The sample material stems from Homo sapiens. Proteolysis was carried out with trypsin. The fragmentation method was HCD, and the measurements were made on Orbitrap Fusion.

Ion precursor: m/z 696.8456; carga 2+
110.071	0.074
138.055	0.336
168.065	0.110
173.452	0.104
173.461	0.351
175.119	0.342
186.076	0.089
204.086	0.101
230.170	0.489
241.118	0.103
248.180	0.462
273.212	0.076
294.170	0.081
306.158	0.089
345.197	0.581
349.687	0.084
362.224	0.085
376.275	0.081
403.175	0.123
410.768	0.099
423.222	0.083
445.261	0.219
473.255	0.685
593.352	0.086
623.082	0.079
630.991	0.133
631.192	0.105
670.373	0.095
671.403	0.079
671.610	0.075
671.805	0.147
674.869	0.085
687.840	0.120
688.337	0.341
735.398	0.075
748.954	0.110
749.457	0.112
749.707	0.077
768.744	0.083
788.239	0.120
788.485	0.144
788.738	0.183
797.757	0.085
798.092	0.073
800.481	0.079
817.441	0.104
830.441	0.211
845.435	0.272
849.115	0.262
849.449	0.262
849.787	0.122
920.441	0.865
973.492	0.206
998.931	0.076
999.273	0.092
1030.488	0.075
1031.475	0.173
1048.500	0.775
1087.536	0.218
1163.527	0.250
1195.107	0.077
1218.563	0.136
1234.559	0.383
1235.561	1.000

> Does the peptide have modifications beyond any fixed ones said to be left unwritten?
Yes. What should be reported: a TMT 6/10/11-plex tag on the N-terminus.

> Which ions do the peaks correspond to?
- 175.119: y1
- 306.158: y2
- 920.441: y7
- 1048.500: y8
- 345.197: b1
- 473.255: b2
- 845.435: b5
- 973.492: b6
- 1087.536: b7
- 403.175: y3-NH3
- 1031.475: y8-NH3
- 445.261: a2
- 817.441: a5
- 687.840: precursor-H2O^2
- 688.337: precursor-NH3^2
- 230.170: tag ion

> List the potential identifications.
(tmt)-DQPQFQNMR
Chance of being right: 99%

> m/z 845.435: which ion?
m/z 845.435 is identified as b5, representing the first 5 residues (DQPQF), charge 1+.

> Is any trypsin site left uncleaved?
No.